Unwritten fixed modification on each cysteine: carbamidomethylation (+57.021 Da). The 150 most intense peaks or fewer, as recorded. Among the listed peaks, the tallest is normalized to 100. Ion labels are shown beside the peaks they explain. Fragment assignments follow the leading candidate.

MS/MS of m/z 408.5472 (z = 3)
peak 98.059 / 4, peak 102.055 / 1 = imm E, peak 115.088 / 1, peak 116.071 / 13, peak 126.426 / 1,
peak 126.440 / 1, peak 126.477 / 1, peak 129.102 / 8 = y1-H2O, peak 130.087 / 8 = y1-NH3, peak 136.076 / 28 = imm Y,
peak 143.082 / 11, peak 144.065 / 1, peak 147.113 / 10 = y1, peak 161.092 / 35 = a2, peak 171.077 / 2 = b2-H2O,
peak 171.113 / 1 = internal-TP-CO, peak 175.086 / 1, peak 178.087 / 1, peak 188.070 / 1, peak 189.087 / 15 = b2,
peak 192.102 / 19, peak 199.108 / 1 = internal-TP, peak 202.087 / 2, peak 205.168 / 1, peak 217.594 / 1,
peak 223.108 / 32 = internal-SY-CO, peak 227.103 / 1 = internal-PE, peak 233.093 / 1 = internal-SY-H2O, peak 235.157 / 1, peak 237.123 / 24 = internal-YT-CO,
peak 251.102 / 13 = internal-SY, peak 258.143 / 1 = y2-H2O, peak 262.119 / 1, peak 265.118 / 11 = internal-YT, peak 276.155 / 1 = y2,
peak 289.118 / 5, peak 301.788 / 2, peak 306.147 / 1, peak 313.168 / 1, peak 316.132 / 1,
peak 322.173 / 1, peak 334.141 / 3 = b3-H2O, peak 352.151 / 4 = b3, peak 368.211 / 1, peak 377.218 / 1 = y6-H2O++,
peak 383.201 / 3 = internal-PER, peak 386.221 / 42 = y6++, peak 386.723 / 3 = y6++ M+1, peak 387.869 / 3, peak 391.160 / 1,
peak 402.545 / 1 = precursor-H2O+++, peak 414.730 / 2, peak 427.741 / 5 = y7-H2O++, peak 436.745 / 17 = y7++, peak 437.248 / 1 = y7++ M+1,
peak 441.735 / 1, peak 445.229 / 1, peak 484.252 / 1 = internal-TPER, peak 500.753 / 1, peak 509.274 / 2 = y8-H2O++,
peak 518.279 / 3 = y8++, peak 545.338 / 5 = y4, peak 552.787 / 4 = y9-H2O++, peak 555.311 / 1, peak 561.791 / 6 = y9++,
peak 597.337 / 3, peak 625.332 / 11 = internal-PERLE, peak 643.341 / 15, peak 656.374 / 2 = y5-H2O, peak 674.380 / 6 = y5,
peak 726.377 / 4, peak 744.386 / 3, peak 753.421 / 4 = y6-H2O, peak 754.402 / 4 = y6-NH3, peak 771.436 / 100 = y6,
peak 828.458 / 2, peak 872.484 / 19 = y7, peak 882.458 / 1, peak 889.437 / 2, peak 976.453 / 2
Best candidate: TSYTPERLEK (0.99)
Mass error: +0.3 ppm
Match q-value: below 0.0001
Protein's organism: Sordaria macrospora
Neutral mass: 1222.620 Da
Order taken from the database: R7-L8

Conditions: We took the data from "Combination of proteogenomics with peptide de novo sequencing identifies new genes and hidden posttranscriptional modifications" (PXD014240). The sample originates from Sordaria macrospora. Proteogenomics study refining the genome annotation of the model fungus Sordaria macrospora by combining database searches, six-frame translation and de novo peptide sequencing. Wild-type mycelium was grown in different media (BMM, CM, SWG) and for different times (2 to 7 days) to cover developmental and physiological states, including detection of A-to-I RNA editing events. Experimental condition: strain: R19027 (wild type); genotype: wild type; genome: PRJNA391581; material: mycelium; time: 7 days; medium: BMM liquid medium; method: trypsin digestion, pH 8. Digestion of the proteins employed trypsin.